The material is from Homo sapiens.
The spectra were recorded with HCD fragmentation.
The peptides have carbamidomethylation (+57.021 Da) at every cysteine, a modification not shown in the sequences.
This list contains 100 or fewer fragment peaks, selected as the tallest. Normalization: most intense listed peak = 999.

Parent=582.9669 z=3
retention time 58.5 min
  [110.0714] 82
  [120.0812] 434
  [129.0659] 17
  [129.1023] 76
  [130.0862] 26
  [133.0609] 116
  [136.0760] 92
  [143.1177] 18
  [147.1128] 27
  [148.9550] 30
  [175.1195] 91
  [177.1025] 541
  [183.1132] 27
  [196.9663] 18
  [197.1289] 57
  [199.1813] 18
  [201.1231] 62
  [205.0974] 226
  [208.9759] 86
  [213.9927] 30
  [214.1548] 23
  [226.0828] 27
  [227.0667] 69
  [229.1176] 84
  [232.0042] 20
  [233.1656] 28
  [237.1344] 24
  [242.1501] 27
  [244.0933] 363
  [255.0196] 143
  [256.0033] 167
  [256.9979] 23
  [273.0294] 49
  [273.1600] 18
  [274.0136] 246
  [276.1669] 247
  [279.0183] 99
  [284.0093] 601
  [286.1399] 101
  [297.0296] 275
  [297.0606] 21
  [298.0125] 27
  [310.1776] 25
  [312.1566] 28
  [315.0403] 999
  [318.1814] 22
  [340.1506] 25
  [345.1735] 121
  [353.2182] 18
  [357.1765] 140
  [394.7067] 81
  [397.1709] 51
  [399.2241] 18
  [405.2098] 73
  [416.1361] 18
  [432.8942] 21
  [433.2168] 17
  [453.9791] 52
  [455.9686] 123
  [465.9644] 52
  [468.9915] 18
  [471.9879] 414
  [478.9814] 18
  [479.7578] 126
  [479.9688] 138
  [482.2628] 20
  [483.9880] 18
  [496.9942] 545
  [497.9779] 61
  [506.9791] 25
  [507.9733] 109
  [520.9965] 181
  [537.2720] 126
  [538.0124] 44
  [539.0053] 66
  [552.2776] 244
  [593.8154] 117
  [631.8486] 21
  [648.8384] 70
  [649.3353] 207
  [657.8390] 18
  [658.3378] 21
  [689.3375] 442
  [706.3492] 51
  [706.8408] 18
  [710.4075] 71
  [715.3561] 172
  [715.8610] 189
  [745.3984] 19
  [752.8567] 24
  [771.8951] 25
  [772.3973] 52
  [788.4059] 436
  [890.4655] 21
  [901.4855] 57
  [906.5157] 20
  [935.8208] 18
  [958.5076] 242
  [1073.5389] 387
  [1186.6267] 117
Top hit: GFIDQIDGIVHFETR
Match confidence: 99%
Close rivals: none in contention
Mass error: +3.0 ppm | Cleavages seen: 13 of 14 | Protein match: COP9 signalosome complex subunit 4 (COPS4, Q9BT78) | Protein's organism: Homo sapiens | Neutral mass: 1745.879 Da
Annotation: 110.0714 (immonium H), 120.0812 (immonium F), 175.1195 (y1), 177.1025 (a2), 201.1231 (int ID-CO), 205.0974 (b2), 214.1548 (int QI-CO), 229.1176 (int ID), 237.1344 (int VH), 242.1501 (int QI), 244.0933 (int DQ), 276.1669 (y2), 286.1399 (int IDG), 318.1814 (b3), 345.1735 (y5^2), 357.1765 (int IDQ), 394.7067 (y6^2), 399.2241 (int IDGI), 405.2098 (y3), 479.7578 (y8^2), 537.2720 (y9^2), 552.2776 (y4), 593.8154 (y10^2), 648.8384 (y11-H2O^2), 649.3353 (y11-NH3^2), 657.8390 (y11^2), 658.3378 (y11^2 iso1), 689.3375 (y5), 706.3492 (y12-H2O^2), 706.8408 (y12-NH3^2), 715.3561 (y12^2), 715.8610 (y12^2 iso1), 771.8951 (y13^2), 788.4059 (y6), 901.4855 (y7), 958.5076 (y8), 1073.5389 (y9), 1186.6267 (y10)